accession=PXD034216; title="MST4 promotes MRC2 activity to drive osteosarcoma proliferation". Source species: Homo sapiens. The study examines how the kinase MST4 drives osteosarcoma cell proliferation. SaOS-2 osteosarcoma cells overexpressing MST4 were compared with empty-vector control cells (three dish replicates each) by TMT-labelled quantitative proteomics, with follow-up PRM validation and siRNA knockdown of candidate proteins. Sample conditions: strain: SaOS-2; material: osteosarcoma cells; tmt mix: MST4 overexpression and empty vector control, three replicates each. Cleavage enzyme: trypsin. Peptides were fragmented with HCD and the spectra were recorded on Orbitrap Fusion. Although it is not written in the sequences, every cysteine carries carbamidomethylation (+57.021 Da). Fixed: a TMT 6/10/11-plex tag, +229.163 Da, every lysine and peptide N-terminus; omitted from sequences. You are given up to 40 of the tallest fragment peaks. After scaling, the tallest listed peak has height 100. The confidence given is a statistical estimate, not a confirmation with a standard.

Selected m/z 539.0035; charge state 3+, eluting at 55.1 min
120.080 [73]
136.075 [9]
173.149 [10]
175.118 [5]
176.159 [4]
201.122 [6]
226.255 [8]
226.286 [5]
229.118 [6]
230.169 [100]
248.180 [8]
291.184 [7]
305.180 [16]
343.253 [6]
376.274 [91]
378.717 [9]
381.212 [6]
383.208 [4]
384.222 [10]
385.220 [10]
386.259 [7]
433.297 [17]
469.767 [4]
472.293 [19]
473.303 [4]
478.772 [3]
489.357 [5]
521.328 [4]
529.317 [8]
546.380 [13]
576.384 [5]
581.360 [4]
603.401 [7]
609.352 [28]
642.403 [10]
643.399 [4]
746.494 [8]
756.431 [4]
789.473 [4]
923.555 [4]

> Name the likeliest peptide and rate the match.
IEHFISILGK (0.99)

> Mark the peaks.
y1 376.274, y2 433.297, y3 546.380, y5 746.494, b1 343.253, b2 472.293, b3 609.352, b3++ 305.180, b4++ 378.717, b6++ 478.772, b6-H2O++ 469.767, a3 581.360, int. IS 201.122, imm. F 120.080, tag ion 230.169

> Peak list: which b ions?
b1, b2, b3, b4 and b6.